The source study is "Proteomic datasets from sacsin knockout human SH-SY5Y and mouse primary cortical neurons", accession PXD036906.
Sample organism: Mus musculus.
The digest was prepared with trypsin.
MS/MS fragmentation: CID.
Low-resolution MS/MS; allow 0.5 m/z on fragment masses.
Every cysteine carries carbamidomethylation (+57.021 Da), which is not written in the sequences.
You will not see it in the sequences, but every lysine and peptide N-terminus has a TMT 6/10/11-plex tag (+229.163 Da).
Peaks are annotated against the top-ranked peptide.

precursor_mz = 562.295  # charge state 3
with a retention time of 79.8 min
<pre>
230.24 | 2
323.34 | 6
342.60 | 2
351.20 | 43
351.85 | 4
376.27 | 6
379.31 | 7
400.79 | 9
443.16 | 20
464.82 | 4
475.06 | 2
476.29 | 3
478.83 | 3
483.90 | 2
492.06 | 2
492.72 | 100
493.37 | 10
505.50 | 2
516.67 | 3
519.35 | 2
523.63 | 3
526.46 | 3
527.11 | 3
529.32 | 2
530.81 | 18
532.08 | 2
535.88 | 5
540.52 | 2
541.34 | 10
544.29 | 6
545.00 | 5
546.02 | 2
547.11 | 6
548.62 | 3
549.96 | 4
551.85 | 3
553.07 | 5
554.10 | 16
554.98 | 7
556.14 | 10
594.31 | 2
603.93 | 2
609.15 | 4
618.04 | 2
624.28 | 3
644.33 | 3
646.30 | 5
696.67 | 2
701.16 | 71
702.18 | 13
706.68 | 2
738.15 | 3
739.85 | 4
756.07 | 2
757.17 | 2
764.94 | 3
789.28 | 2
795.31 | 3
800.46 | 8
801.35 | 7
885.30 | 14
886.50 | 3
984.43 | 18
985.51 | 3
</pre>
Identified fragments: 701.16 y6, 351.20 y6²⁺, 800.46 y7, 400.79 y7²⁺, 464.82 y8²⁺, 644.33 b4, 757.17 b5, 885.30 b6, 443.16 b6²⁺, 984.43 b7, 492.72 b7²⁺, 541.34 b8²⁺, 556.14 prec-H2O³⁺, 702.18 y6 13C, 886.50 b6 13C, 985.51 b7 13C
Best hit: EGLDLQVPEDANR [99%]
Modifications: only the fixed ones; Elemental formula: C68[13C]4H118N19[15N]O26; Calculated mass: 1683.8631 Da; Share of listed intensity explained: 63%; Bonds covered: 5 of 12; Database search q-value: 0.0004; Measured neutral mass: 1683.863 Da; Residues whose order the peaks leave open: E1-D4, E9-R13